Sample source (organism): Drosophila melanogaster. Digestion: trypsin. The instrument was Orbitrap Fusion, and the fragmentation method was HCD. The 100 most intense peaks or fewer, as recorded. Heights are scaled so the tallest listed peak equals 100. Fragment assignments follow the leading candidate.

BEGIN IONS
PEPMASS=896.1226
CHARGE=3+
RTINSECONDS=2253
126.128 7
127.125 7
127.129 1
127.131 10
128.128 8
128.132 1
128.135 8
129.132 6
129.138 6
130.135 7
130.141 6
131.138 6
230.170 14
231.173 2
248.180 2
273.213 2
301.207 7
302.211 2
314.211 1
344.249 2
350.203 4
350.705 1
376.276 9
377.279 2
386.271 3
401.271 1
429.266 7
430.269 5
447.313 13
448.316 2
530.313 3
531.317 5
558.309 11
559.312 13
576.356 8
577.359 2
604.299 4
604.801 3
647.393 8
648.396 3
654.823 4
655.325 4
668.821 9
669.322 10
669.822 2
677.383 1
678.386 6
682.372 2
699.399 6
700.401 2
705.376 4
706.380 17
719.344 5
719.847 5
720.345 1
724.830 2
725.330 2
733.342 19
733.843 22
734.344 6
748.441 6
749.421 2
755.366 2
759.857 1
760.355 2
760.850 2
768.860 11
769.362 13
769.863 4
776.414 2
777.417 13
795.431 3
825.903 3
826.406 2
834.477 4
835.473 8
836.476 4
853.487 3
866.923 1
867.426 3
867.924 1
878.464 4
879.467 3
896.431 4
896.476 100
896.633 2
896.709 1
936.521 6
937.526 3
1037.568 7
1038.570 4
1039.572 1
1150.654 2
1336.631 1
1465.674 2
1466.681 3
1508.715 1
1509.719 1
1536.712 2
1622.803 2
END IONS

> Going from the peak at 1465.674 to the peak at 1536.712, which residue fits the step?
For a gap of 71.038, the match is alanine (A), with residue mass 71.037.

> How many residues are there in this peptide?
Residues: 21.

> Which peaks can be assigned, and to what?
376.28 -> y1 +K[+229.1629], 447.31 -> y2 +A, 576.36 -> y3 +E, 647.39 -> y4 +A, 748.44 -> y5 +T, 835.47 -> y6 +S, 936.52 -> y7 +T, 1037.57 -> y8 +T, 1150.65 -> y9 +L, 386.27 -> b1 +[+229.1629]-R, 699.40 -> b4 +PTD, 350.20 -> b4++, 604.30 -> b9++, 1336.63 -> b10 +E, 668.82 -> b10++, 1465.67 -> b11 +E, 733.34 -> b11++, 1536.71 -> b12 +A, 768.86 -> b12++, 682.37 -> b4-NH3, 724.83 -> b11-NH3++, 759.86 -> b12-H2O++, 866.92 -> b14-H2O++, 1508.72 -> a12, 230.17 -> cleaved tag, 126.13 -> reporter ion, 127.13 -> reporter ion, 127.13 -> reporter ion, 127.13 -> reporter ion, 128.13 -> reporter ion, 128.13 -> reporter ion, 128.14 -> reporter ion, 129.13 -> reporter ion, 129.14 -> reporter ion, 130.14 -> reporter ion, 130.14 -> reporter ion, 131.14 -> reporter ion, 231.17 -> cleaved tag 13C, 350.71 -> b4++ 13C, 377.28 -> y1 13C, 448.32 -> y2 13C, 577.36 -> y3 13C, 604.80 -> b9++ 13C, 648.40 -> y4 13C, 669.32 -> b10++ 13C, 669.82 -> b10++ 13C2, 700.40 -> b4 13C, 725.33 -> b11-NH3++ 13C, 733.84 -> b11++ 13C, 734.34 -> b11++ 13C2, 760.36 -> b12-H2O++ 13C, 769.36 -> b12++ 13C, 769.86 -> b12++ 13C2, 836.48 -> y6 13C, 867.43 -> b14-H2O++ 13C, 867.92 -> b14-H2O++ 13C2, 937.53 -> y7 13C, 1038.57 -> y8 13C, 1039.57 -> y8 13C2, 1466.68 -> b11 13C, 1509.72 -> a12 13C

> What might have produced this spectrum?
- [+229.1629]-RPTDYSSGNEEALTTSTAEAK[+229.1629]: 99%

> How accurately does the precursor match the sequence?
m/z (calc) = 896.1239; error = -1.5 ppm.

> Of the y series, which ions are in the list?
y1, y2, y3, y4, y5, y6, y7, y8 and y9.